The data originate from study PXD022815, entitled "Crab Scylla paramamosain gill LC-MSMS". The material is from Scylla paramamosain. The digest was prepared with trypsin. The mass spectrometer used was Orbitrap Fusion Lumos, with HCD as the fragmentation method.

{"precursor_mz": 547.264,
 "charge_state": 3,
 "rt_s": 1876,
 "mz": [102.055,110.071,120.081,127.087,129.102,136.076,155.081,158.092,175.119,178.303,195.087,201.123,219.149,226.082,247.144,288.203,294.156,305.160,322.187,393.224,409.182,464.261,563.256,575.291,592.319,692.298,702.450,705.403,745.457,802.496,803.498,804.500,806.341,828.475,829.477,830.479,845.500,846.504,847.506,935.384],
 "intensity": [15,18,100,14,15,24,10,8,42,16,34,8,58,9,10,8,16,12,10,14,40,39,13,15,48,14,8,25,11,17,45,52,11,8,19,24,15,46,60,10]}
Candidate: GHVDPGENELQAAFR
Match probability: 99%
Also possible: -
Molecular formula: C70H106N22O24
Bonds covered: 12 of 14
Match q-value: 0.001
Source protein: Bis(5'-nucleosyl)-tetraphosphatase [asymmetrical] (O3P69_008194, A0AAW0T0D0)
Position in protein: 44-58
Observed mass: 1638.770 Da
Explained peaks: imm E at 102.055 | imm H at 110.071 | imm F at 120.081 | int(PG-CO) at 127.087 | int(PG) at 155.081 | y1-NH3 at 158.092 | y1 at 175.119 | b2 at 195.087 | b3 at 294.156 | y2-NH3 at 305.160 | y2 at 322.187 | y3 at 393.224 | b4 at 409.182 | y4 at 464.261 | b6 at 563.256 | y5-NH3 at 575.291 | y5 at 592.319 | b7 at 692.298 | y6 at 705.403 | b8 at 806.341 | b9 at 935.384